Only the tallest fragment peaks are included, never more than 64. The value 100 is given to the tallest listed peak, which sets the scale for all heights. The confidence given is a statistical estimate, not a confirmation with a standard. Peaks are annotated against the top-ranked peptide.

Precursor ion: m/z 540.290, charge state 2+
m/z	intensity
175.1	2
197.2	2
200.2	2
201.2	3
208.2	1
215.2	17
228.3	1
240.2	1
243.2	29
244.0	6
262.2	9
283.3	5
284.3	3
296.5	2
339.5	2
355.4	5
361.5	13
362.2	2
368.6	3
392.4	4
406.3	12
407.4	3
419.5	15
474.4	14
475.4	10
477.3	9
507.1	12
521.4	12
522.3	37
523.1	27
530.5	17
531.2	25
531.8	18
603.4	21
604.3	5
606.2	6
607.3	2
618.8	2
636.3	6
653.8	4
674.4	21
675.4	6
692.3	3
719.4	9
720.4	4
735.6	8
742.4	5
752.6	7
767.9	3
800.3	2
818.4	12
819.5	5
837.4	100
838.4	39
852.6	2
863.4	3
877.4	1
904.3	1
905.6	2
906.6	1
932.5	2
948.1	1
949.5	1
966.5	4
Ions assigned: 262.2: y(2), 361.5: y(3), 474.4: y(4), 603.4: y(5), 674.4: y(6), 837.4: y(7), 419.5: y(7)^2+, 966.5: y(8), 243.2: b(2), 406.3: b(3), 477.3: b(4), 606.2: b(5), 719.4: b(6), 818.4: b(7), 905.6: b(8), 215.2: a(2), 531.2: precursor-H2O^2+, 407.4: b(3) iso1, 604.3: y(5) iso1, 607.3: b(5) iso1, 675.4: y(6) iso1, 720.4: b(6) iso1, 838.4: y(7) iso1, 906.6: b(8) iso1
Likeliest peptide: LEYAELVSR [0.99]
Modified residues: none
Elemental formula: C48H78N12O16
Calculated monoisotopic mass: 1078.5659 Da
Explained intensity: 62%
Bonds covered: 8 of 8
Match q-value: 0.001
Protein match: Low-affinity Na(+)/H(+) antiporter NhaS1 (nhaS1, P73863)
Position in protein: 417-425
Species: Synechocystis sp.
Neutral mass: 1078.565 Da
Order not fixed by the main ion series: none

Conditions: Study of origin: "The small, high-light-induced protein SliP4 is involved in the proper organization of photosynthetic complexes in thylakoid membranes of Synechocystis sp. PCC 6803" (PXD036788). The specimen is from Synechocystis sp. PCC 6803. The sample was digested using trypsin. Spectra were acquired on LTQ Orbitrap Velos. Fragment tolerance: 0.5 m/z.